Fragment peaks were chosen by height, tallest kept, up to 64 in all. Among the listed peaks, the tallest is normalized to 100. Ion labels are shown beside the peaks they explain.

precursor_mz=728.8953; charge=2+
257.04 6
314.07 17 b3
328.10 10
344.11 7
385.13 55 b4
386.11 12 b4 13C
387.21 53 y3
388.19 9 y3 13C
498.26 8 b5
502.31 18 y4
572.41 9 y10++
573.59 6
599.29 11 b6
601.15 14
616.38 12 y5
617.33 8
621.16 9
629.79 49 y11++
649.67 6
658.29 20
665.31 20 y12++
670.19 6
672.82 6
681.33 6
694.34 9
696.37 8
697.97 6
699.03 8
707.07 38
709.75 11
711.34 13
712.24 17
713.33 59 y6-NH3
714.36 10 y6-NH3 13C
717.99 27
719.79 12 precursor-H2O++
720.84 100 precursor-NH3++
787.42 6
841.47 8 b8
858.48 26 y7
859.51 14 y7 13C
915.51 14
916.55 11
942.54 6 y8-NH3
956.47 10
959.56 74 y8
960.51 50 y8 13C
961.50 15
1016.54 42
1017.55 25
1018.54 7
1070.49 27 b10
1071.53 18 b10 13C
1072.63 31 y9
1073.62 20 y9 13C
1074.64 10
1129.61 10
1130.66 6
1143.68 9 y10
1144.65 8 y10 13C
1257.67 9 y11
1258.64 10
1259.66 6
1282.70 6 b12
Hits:
* [Carbamidomethyl]-AANAITKNNDLVR (prob. 90%)
PTMs: carbamidomethylation on the N-terminus
Error: -2.3 ppm
Share of listed intensity explained: 65%
Protein match: Tropomodulin-3 (Tmod3, Q9JHJ0)
Residues: 331-343
Species: Mus musculus
Measured neutral mass: 1455.776 Da
Order taken from the database: K7-N8, L11-V12

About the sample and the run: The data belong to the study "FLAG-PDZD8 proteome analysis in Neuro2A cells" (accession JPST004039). The specimen is from Mus musculus. Sample details: strain: Neuro2A; material: cells; extract: anti-FLAG immunoprecipitate. The proteins had been digested by trypsin. Run on LTQ Orbitrap. Expect fragment mass errors of up to 0.5 m/z.